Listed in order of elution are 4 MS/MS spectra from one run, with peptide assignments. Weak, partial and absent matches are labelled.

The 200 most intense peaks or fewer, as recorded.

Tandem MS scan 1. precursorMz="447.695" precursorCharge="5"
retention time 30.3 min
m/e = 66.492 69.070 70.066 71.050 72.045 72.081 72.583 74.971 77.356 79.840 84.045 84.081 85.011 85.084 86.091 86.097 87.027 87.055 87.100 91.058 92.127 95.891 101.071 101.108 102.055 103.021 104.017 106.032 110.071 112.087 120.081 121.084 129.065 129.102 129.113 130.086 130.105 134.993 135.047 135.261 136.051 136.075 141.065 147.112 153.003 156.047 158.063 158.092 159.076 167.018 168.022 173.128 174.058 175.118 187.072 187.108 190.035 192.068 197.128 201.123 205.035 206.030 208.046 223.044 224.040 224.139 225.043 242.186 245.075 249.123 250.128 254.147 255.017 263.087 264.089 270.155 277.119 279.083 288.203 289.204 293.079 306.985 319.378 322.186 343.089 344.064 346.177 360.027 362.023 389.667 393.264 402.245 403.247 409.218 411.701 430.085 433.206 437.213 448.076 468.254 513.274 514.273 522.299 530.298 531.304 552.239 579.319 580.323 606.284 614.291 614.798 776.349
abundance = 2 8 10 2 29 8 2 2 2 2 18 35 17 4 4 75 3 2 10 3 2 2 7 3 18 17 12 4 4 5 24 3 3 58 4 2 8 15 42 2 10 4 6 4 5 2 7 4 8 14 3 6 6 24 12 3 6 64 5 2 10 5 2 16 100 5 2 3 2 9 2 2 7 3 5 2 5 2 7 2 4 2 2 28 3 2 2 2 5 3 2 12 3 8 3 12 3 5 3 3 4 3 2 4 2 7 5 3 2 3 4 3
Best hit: no peptide assigned

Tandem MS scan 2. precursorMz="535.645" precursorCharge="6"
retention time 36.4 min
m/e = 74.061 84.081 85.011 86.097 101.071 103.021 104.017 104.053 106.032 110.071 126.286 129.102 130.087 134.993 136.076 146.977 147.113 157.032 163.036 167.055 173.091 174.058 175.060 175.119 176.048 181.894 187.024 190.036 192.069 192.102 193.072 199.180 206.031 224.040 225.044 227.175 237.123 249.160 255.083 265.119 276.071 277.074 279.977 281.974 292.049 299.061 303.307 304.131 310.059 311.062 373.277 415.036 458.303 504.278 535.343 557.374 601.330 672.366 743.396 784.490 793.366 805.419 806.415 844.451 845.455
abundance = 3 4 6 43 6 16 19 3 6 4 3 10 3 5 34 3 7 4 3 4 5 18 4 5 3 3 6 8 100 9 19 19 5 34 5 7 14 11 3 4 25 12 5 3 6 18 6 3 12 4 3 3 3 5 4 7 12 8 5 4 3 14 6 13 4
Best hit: unidentified

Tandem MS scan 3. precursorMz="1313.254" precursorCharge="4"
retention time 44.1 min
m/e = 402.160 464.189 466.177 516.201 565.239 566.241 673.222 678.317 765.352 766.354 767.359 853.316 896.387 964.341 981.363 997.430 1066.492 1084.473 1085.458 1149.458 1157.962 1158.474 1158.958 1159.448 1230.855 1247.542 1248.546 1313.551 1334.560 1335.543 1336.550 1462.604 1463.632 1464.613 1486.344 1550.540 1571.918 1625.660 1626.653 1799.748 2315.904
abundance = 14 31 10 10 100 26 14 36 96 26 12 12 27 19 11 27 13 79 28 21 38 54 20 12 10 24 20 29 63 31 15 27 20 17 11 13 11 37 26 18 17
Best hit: unknown

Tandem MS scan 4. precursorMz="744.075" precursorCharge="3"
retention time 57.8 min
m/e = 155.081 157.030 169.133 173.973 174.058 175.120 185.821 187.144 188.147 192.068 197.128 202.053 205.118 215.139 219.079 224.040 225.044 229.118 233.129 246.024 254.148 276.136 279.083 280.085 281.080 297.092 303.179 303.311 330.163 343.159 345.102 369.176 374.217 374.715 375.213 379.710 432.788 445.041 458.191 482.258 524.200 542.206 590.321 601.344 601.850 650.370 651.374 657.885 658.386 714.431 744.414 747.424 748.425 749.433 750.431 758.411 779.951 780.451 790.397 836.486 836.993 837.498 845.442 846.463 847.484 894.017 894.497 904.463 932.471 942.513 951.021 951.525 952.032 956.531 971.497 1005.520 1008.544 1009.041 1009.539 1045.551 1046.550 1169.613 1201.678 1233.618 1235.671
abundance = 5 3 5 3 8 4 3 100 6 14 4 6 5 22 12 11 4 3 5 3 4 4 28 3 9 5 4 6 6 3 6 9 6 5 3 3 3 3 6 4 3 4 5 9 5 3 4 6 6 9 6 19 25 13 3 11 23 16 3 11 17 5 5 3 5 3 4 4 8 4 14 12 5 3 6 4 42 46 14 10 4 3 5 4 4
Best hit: unknown

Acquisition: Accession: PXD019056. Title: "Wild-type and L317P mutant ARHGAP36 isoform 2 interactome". The sample was obtained from Mus musculus. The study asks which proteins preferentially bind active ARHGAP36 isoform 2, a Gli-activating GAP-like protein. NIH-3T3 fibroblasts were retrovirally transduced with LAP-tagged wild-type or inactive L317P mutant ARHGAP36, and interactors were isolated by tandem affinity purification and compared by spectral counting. The sample: strain: NIH-3T3; material: fibroblast cells; treatment: retroviral transduction of ARHGAP36-LAP; time: 24 hours after transduction; medium: DMEM with 10% calf serum; extract: LAP tandem affinity purification (anti-GFP and S-protein beads), on-bead digest. The protein sample was treated with trypsin for digestion.